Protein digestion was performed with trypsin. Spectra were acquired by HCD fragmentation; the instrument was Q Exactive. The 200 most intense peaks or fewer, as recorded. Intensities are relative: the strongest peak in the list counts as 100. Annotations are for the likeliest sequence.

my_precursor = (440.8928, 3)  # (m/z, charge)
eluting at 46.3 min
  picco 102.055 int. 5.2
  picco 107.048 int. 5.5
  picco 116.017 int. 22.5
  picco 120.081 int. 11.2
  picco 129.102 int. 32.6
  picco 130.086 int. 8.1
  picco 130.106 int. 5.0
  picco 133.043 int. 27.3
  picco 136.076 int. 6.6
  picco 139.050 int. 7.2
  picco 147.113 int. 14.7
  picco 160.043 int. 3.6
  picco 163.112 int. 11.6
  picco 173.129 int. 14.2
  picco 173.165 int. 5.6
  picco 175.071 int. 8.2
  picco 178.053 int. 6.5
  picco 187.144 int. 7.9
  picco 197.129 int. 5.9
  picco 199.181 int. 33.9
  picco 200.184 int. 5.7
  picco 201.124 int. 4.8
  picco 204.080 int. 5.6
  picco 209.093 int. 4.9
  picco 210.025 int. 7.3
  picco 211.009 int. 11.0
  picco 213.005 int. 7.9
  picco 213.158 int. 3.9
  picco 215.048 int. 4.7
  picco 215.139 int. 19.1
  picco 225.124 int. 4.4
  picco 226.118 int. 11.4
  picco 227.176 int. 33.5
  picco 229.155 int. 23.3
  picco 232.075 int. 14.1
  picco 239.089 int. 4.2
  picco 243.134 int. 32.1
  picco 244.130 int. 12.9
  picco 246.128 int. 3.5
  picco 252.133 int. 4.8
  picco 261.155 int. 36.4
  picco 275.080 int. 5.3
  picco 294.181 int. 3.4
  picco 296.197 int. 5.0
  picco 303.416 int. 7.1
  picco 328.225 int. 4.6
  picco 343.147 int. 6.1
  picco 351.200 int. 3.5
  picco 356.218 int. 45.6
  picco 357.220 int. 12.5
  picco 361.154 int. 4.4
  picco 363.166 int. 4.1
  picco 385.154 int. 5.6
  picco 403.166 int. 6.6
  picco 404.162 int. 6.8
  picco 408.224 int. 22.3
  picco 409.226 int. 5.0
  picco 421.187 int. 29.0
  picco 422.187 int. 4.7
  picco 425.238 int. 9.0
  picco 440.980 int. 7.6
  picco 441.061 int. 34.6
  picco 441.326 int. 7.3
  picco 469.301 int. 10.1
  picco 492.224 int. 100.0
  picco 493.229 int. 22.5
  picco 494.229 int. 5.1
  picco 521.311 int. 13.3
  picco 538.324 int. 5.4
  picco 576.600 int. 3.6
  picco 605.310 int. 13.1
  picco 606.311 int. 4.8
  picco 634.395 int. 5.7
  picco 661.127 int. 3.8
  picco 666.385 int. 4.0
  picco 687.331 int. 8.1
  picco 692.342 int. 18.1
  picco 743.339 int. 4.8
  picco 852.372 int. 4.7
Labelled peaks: 102.055 -> immonium E, 129.102 -> y1-H2O+, 130.086 -> y1-NH3+, 130.106 -> y1-H2O+ 13C, 133.043 -> immonium C(cam), 147.113 -> y1+, 173.129 -> internal-SI-CO, 199.181 -> a2+, 200.184 -> a2+ 13C, 201.124 -> internal-SI, 204.080 -> internal-AC(+57.02)-CO, 215.139 -> internal-LE-CO, 225.124 -> internal-LE-H2O, 227.176 -> b2+, 232.075 -> internal-AC(+57.02), 243.134 -> internal-LE, 244.130 -> y2-NH3+, 261.155 -> y2+, 275.080 -> internal-C(+57.02)N, 328.225 -> a3+, 343.147 -> internal-LC(+57.02)S-H2O, 356.218 -> b3+, 357.220 -> b3+ 13C, 361.154 -> internal-LC(+57.02)S, 385.154 -> internal-ELC(+57.02)-H2O, 403.166 -> internal-ELC(+57.02), 404.162 -> y3-NH3+, 421.187 -> y3+, 422.187 -> y3+ 13C, 469.301 -> b4+, 492.224 -> y4+, 493.229 -> y4+ 13C, 494.229 -> y4+ 13C2, 605.310 -> y5+, 606.311 -> y5+ 13C, 692.342 -> y6+, 852.372 -> y7+
Peptide call: ILELC(+57.02)SIAC(+57.02)NK, confident
Formula: C55H97N15O18S2; Order not fixed by the main ion series: none